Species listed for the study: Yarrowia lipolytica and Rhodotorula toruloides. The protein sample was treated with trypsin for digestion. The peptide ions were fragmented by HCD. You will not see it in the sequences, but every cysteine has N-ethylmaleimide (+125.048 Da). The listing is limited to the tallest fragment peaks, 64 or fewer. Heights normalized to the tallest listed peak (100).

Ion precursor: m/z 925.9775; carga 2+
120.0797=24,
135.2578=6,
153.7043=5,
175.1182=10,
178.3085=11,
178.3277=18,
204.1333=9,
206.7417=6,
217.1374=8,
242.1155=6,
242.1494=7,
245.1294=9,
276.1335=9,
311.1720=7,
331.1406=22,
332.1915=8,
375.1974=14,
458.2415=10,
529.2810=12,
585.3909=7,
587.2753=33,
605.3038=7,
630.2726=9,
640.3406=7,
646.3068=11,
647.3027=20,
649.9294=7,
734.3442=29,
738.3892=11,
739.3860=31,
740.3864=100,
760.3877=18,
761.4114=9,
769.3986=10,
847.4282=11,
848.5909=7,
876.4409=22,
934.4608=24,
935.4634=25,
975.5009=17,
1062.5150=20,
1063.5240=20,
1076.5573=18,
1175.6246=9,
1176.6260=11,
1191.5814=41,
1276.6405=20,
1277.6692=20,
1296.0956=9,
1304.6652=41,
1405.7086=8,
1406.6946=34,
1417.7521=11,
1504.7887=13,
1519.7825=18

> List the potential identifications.
GAFASLLDTVDSQTLQGK
Estimated probability: 99%
Lower-ranked matches: none found

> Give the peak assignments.
ion	m/z
immonium F	120.08
y2	204.13
b3	276.13
y3	332.19
b6-H2O	529.28
y7	761.41
b9	876.44
b10	975.50
y10	1076.56
y11	1191.58
y12	1304.67
b14	1406.69
y13	1417.75
y14	1504.79